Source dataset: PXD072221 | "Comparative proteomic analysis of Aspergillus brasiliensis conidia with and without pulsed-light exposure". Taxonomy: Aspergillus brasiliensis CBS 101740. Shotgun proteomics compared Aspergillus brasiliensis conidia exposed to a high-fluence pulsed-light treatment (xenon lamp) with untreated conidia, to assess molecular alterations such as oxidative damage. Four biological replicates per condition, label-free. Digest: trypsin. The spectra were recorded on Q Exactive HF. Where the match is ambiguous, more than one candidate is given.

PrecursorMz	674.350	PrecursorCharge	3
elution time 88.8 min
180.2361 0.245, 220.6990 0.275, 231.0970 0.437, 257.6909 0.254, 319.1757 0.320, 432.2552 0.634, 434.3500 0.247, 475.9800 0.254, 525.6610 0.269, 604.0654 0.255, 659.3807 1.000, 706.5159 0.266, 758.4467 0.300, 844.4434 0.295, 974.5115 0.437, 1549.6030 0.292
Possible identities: {"TEFWLELQDTVNILSGR": "fairly high"}
Modified residues: none
Elemental formula: C91H141N23O29
Calculated monoisotopic mass: 2020.0266 Da
Share of listed intensity explained: 54%
Bond coverage: 6 of 16
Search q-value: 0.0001
Taxon: Aspergillus brasiliensis
Peak assignments:
- 319.1757: y3
- 432.2552: y4
- 659.3807: y6
- 758.4467: y7
- 974.5115: y9
- 231.0970: b2